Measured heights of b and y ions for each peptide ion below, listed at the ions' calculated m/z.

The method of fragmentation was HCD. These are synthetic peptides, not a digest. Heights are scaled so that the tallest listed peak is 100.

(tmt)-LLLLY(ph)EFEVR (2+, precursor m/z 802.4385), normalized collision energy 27
175.119 55 y1
274.187 100 y2
343.254 66 b1
403.230 8 y3
456.338 66 b2
550.298 22 y4
569.422 34 b3
679.341 5 y5
682.506 20 b4
922.371 15 y6
925.536 7 b5
1035.455 23 y7
1054.579 24 b6
1148.539 38 y8
1201.647 10 b7
1261.623 36 y9
1330.690 48 b8
1429.758 16 b9

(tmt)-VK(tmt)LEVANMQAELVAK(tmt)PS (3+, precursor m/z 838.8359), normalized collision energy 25
203.103 14 y2
464.815 5 b4++
514.349 10 b5++
549.868 10 b6++
560.361 24 y3
606.889 24 b7++
631.398 62 y4
672.410 33 b8++
730.466 38 y5
736.439 71 b9++
771.958 62 b10++
836.479 100 b11++
843.550 24 y6
893.021 71 b12++
942.555 43 b13++
972.593 14 y7
978.074 24 b14++
1043.630 14 y8
1156.703 10 b15++
1171.688 5 y9

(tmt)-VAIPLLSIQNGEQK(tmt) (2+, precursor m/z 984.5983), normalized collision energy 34
329.239 22 b1
376.276 10 y1
400.276 75 b2
504.334 12 y2
513.360 100 b3
610.413 2 b4
633.377 2 y3
690.398 7 y4
723.497 9 b5
728.422 6 y11++
804.441 11 y5
836.581 8 b6
923.613 5 b7
932.500 11 y6
1036.697 1 b8
1045.584 5 y7
1132.616 13 y8
1164.755 2 b9
1245.700 6 y9
1278.798 1 b10
1358.784 2 y10
1455.837 46 y11
1464.862 1 b12
1568.921 3 y12
1639.958 4 y13

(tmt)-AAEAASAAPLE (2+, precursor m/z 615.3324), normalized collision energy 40
148.060 15 y1
261.145 57 y2
301.207 23 b1
358.197 77 y3
372.244 26 b2
429.234 6 y4
501.287 64 b3
572.324 91 b4
643.361 80 b5
729.378 5 y8
730.393 100 b6
801.430 70 b7
872.468 39 b8